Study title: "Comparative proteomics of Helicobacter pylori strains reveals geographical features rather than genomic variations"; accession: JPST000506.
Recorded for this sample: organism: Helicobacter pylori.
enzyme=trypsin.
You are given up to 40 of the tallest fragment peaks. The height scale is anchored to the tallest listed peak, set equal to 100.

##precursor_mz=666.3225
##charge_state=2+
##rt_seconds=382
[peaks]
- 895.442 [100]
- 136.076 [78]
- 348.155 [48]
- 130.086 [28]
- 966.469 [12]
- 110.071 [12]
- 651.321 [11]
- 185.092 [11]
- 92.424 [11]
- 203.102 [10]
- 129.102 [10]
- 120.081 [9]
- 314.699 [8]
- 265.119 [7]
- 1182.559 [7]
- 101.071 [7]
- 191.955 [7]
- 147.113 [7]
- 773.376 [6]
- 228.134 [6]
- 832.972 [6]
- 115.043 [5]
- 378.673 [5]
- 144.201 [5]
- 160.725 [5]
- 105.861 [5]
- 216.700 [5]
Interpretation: TTYAPFYQNAR
Est. probability: 90%
Modifications: none; Formula: C61H86N16O18; Error: -0.1 ppm; Share of listed intensity explained: 68%; Bond coverage: 4 of 10
Matched peaks:
101.071	Q immonium
120.081	F immonium
136.076	Y immonium
185.092	b2-18
203.102	b2
265.119	int. TY
348.155	b3-18
651.321	y5
895.442	y7
966.469	y8